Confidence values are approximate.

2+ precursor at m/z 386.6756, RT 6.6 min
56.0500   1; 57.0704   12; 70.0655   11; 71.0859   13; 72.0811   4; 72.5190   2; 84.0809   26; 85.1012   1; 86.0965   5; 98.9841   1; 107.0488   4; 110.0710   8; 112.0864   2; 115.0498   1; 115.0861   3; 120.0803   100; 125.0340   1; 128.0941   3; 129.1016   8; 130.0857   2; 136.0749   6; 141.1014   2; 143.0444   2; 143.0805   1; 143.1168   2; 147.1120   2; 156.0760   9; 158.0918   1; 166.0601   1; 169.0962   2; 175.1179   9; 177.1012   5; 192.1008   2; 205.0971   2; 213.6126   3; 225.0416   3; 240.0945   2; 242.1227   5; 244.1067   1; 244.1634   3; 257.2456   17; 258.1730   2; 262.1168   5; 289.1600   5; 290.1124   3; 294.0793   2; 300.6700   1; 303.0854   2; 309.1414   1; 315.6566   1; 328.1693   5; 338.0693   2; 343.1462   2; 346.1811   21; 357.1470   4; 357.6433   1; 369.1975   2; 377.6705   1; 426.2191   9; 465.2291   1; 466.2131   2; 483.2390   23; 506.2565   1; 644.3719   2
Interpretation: (fo)-GGFGGGRH - 0.85; something else - 0.15
PTMs: formylation on the N-terminus; Chemical formula: C32H45N13O10; Calculated mass: 771.3412 Da; Precursor mass error: -5.9 ppm; Matched intensity: 48%; Backbone bonds with an ion: 5 of 7; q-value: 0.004; From protein: Putative RNA-binding protein RbpA (rbpA, A0A0K2GGK5); Location: 92-99; Neutral mass: 771.337 Da; Order taken from the database: G1-G2, G6-R7
Annotated peaks: 156.08 y_1 | 369.20 y_3 | 426.22 y_4 | 213.61 y_4++ | 483.24 y_5 | 242.12 y_5++ | 315.66 y_6++ | 143.04 b_2 | 290.11 b_3 | 309.14 b_7++ | 205.10 y_4-NH3++ | 466.21 y_5-NH3 | 125.03 b_2-H2O | 115.05 a_2 | 262.12 a_3 | 377.67 precursor-H2O++ | 328.17 int GGGR | 110.07 imm(H) | 112.09 imm(R-NH3) | 120.08 imm(F)

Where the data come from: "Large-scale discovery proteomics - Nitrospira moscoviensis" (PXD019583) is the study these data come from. The sample was taken from Nitrospira moscoviensis. Sample conditions: run type: fraction series; strain: M-1; genome: NZ_CP011801.1; material: cells; medium: NOB mineral salts medium with nitrite; setting: membrane bioreactor, steady state; extract: soluble protein fraction, high pH reversed-phase fractionated; fraction: high pH fraction 2. Enzymatic digestion was performed using trypsin. These spectra were measured on Q Exactive.